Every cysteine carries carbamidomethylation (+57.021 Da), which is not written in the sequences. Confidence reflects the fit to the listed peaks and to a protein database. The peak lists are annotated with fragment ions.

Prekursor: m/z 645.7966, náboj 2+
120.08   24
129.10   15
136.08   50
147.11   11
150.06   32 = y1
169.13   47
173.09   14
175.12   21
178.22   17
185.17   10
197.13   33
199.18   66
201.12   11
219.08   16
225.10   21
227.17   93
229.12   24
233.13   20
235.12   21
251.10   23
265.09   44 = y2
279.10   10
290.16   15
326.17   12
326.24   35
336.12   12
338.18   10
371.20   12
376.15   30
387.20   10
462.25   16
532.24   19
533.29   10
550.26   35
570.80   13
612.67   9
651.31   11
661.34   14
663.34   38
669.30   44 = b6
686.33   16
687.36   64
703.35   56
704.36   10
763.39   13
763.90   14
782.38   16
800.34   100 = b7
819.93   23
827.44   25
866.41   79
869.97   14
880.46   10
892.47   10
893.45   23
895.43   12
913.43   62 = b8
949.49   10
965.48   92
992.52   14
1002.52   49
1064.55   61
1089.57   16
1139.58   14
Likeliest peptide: IMHTDAMIIDM
How sure: almost certain
Runners-up: none
PTMs: none | Mass error: -2.4 ppm | Intensity explained: 16% | Bonds covered: 5 of 10 | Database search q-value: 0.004 | Protein match: Retinol-binding protein 3 (RBP3, P10745) | Precursor neutral mass: 1289.579 Da | Residues whose order the peaks leave open: I1-A6

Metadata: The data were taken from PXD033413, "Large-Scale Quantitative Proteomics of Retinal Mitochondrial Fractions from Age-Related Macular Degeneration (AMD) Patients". Species: Homo sapiens. Recorded for this sample: material: retinal pigment epithelium, organelle-enriched fraction; clinical group: early AMD (Minnesota Grading System stage 2). Enzyme used for proteolysis: trypsin. Acquisition instrument: Orbitrap Fusion Lumos.